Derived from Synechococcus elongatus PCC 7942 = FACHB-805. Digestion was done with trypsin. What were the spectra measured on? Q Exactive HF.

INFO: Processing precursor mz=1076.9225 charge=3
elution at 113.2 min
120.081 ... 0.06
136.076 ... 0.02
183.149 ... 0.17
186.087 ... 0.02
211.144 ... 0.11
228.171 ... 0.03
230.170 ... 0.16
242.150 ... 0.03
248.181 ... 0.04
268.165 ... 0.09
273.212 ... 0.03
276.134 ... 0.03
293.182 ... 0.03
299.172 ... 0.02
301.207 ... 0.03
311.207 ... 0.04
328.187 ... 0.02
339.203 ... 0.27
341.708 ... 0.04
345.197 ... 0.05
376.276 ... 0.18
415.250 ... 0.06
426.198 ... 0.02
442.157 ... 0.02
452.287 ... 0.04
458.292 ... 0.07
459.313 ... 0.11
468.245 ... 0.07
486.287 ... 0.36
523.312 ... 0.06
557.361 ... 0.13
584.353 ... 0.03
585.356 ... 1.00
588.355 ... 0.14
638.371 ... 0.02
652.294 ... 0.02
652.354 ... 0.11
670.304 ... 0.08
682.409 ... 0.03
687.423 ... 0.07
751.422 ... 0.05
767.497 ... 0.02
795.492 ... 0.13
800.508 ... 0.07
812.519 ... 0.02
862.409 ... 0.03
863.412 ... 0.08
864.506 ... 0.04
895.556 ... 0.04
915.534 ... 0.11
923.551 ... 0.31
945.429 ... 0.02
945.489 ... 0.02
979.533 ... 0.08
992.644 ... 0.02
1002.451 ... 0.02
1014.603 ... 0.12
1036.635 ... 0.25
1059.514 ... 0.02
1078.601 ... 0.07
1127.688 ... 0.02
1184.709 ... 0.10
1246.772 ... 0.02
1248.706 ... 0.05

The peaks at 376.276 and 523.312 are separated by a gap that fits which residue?
The observed gap, 147.036, agrees with the residue mass of methionine (M) with oxidation, 147.035.

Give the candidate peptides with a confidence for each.
[TMT6plex]-ANAVPIQIPIGAESDFQGIVDLVEM[Oxidation]K[TMT6plex]
Chance of being right: 0.99
Next best: n/a

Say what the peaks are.
* 376.276 = y1
* 523.312 = y2
* 652.354 = y3
* 751.422 = y4
* 864.506 = y5
* 979.533 = y6
* 1078.601 = y7
* 1248.706 = y9
* 301.207 = b1
* 415.250 = b2
* 486.287 = b3
* 585.356 = b4
* 682.409 = b5
* 795.492 = b6
* 923.551 = b7
* 1036.635 = b8
* 1246.772 = b10
* 459.313 = y2-64
* 588.355 = y3-64
* 687.423 = y4-64
* 800.508 = y5-64
* 915.534 = y6-64
* 1014.603 = y7-64
* 1127.688 = y8-64
* 1184.709 = y9-64
* 273.212 = a1
* 458.292 = a3
* 557.361 = a4
* 767.497 = a6
* 895.556 = a7
* 183.149 = internal PI-28
* 186.087 = internal NA
* 211.144 = internal PI
* 242.150 = internal IQ
* 268.165 = internal AVP
* 276.134 = internal FQ
* 299.172 = internal QGI
* 328.187 = internal IVD
* 339.203 = internal PIQ
* 452.287 = internal PIQI
* 468.245 = internal PIGAE
* 120.081 = immonium F
* 230.170 = whole tag

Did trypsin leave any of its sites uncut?
Count: 0.